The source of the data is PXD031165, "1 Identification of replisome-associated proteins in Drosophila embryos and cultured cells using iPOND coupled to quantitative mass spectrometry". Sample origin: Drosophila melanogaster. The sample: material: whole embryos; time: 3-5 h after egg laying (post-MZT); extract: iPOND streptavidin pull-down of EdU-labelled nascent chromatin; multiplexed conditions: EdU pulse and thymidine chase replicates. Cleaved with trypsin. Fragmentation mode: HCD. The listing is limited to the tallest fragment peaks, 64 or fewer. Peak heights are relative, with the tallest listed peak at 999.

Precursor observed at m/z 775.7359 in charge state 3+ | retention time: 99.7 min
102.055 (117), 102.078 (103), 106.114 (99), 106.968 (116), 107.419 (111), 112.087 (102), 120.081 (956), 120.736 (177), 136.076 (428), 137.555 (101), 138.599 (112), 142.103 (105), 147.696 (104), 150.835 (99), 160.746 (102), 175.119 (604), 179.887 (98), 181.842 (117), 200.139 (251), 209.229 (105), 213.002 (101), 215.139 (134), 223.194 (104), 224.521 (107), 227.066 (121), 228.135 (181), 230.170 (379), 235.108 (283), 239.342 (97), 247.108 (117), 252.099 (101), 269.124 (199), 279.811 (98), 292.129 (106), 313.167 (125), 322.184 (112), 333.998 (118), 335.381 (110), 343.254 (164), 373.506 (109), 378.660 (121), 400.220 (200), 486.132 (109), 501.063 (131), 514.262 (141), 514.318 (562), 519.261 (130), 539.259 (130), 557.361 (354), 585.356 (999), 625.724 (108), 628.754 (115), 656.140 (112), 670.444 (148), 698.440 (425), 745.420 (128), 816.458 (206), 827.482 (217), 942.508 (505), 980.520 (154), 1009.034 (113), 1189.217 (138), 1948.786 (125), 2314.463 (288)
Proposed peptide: [TMT6plex]-LGNAIEDFEQYATLNIER, 0.99
Mods: a TMT 6/10/11-plex tag on the N-terminus
Formula: C100[13C]4H162N25[15N]O34
Monoisotopic mass: 2324.1851 Da
Error: +0.3 ppm
Bond coverage: 9 of 17
Source protein: Vitellogenin-2 (Yp2, P02844)
Protein's organism: Drosophila melanogaster
Observed mass: 2324.186 Da
Cleavage: one end was not made by the enzyme
Order not fixed by the main ion series: G2-N3, F8-Y11, T13-E17
Explained peaks:
175.119	y1
745.420	y6
816.458	y7
343.254	b1
514.318	b3
585.356	b4
698.440	b5
827.482	b6
942.508	b7
400.220	y3-17
514.262	y4-17
557.361	a4
670.444	a5
200.139	int LN-28
215.139	int TL
228.135	int LN
235.108	int YA
292.129	int QY
102.055	immonium E
112.087	immonium R-17
120.081	immonium F
136.076	immonium Y
230.170	intact tag